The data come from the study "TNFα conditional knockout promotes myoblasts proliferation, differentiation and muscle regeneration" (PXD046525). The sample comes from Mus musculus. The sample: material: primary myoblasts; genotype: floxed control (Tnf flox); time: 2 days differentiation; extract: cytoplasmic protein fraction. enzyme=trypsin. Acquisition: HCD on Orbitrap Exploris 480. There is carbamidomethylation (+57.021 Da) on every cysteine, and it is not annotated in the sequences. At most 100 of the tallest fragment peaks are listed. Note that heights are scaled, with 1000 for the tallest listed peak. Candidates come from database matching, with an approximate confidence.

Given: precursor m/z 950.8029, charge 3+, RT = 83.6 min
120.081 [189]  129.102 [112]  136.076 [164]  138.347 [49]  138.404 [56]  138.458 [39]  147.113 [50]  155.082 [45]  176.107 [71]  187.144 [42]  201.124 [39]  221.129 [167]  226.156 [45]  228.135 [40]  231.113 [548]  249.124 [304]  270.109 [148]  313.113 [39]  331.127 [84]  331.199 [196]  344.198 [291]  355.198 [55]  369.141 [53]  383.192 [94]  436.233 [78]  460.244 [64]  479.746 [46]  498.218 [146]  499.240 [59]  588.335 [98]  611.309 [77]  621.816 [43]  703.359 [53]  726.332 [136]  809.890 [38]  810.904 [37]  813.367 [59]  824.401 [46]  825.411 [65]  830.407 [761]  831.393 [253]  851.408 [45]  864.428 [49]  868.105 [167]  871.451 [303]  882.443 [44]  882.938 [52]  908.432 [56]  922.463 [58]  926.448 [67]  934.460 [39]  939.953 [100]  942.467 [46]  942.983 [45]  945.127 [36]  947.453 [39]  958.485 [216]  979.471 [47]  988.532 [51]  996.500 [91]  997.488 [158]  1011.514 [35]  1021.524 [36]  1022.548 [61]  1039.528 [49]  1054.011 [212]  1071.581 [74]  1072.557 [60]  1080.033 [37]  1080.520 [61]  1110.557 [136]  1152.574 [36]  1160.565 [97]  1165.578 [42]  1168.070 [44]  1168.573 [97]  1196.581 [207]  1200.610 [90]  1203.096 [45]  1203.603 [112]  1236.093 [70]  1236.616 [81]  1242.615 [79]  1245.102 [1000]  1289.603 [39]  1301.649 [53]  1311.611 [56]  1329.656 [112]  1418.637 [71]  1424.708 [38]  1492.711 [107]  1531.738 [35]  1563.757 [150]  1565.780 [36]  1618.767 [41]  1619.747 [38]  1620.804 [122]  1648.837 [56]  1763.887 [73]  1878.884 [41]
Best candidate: FTLPGDIDIDSIAYEELSPADKEPSK
Assignment confidence: 99%
Modifications: none; Monoisotopic mass: 2849.3859 Da; Precursor error: +0.4 ppm; Explained intensity: 68%; Backbone bonds with an ion: 21 of 25; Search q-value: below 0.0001; Protein's organism: Mus musculus; Measured neutral mass: 2849.387 Da; Stretches of unproven order: F1-T2, S11-I12, P19-A20, P24-S25
Assignments: 120.081 (imm F), 129.102 (y1-H2O), 136.076 (imm Y), 147.113 (y1), 155.082 (int PG), 201.124 (int SI), 221.129 (a2), 231.113 (b2-H2O), 249.124 (b2), 270.109 (int PGD), 331.199 (y3), 344.198 (b3-H2O), 355.198 (int KEP), 383.192 (int LPGD), 436.233 (y8 2+), 460.244 (y4), 479.746 (y9 2+), 498.218 (int PGDID), 588.335 (y5), 611.309 (int PGDIDI), 703.359 (y6), 830.407 (y15-NH3 2+), 868.105 (y24 3+), 871.451 (y8), 882.443 (y16 2+), 882.938 (y16 2+ isotope), 939.953 (y17 2+), 945.127 (parent-NH3 3+), 958.485 (y9), 996.500 (y18 2+), 1054.011 (y19 2+), 1071.581 (y10), 1110.557 (y20 2+), 1168.070 (y21 2+), 1168.573 (y21 2+ isotope), 1196.581 (y22 2+), 1200.610 (y11), 1236.093 (y23-H2O 2+), 1245.102 (y23 2+), 1301.649 (y24 2+), 1329.656 (y12), 1492.711 (y13), 1563.757 (y14), 1763.887 (y16), 1878.884 (y17)